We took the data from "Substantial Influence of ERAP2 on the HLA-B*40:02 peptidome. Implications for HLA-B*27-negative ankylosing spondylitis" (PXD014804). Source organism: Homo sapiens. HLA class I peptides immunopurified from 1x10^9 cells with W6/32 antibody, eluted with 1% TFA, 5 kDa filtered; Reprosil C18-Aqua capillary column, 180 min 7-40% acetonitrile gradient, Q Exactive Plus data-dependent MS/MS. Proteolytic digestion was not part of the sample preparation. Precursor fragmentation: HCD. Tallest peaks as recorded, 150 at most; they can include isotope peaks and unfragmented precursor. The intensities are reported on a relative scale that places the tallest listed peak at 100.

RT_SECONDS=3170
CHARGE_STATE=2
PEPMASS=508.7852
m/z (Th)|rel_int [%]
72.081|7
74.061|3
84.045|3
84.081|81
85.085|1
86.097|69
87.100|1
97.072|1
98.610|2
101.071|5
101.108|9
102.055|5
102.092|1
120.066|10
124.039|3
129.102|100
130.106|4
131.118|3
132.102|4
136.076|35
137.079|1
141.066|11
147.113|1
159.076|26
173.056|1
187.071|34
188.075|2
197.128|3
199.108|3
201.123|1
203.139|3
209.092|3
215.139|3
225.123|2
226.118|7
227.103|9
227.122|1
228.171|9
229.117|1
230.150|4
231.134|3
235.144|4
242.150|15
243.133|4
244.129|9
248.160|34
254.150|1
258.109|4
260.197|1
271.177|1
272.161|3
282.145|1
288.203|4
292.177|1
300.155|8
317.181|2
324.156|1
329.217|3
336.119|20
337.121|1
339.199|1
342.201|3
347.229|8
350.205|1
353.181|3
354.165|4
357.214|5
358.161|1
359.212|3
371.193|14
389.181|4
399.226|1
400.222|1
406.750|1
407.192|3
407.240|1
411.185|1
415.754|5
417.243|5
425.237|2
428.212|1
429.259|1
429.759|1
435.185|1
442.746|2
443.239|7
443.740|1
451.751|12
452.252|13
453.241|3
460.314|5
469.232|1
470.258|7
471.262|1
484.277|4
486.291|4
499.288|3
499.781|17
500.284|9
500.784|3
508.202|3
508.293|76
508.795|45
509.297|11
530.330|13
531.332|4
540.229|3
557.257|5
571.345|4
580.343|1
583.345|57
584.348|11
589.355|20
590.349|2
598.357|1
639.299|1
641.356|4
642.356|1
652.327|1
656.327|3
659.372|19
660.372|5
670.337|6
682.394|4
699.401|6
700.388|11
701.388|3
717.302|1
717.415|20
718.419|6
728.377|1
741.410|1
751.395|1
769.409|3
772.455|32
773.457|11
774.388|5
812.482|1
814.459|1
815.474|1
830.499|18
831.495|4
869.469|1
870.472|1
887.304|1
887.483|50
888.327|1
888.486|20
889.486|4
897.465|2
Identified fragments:
y1	120.066
y2	248.160
y3	347.229
y4	460.314
y5	589.355
y6	717.415
y6++	359.212
y7	830.499
y7++	415.754
b2	187.071
b3	300.155
b4	428.212
b5	557.257
b6	670.337
b7	769.409
y1-H2O	102.055
y2-H2O	230.150
y2-NH3	231.134
y3-H2O	329.217
y5-H2O	571.345
y6-H2O	699.401
y6-NH3	700.388
y6-H2O++	350.205
y7-H2O	812.482
y7-H2O++	406.750
y7-NH3++	407.240
b3-H2O	282.145
b4-NH3	411.185
b5-NH3	540.229
b6-H2O	652.327
b7-H2O	751.395
a2	159.076
a3	272.161
a4	400.222
a7	741.410
precursor-H2O++	499.781
internal EIV	342.201
internal EIQ-H2O	353.181
internal EIQ	371.193
internal QEIV	470.258
internal IQEI	484.277
immonium V	72.081
immonium T	74.061
immonium E-H2O	84.045
immonium K-NH3	84.081
immonium L/I	86.097
immonium Q	101.071
immonium K	101.108
immonium K-NH3 iso1	85.085
immonium L/I iso1	87.100
b2 iso1	188.075
internal QEIV iso1	471.262
precursor-H2O++ iso1	500.284
precursor-H2O++ iso2	500.784
y6-NH3 iso1	701.388
y6 iso1	718.419
y7 iso1	831.495
Putative peptide: GEIQEIVKT
Certainty: confident, 99%
Mods: none
Calculated mass: 1015.5550 Da
Mass error: +0.9 ppm
Protein match: Coatomer subunit beta' (COPB2, P35606)
Measured neutral mass: 1015.556 Da
Residues the ladder does not order: G1-E2
Probable co-eluting peptide: GDYVPPEKL (2+), giving y1 132.102, b2 173.056, y2 260.197, b3 336.119, b4 435.185, y4 486.291, y5 583.345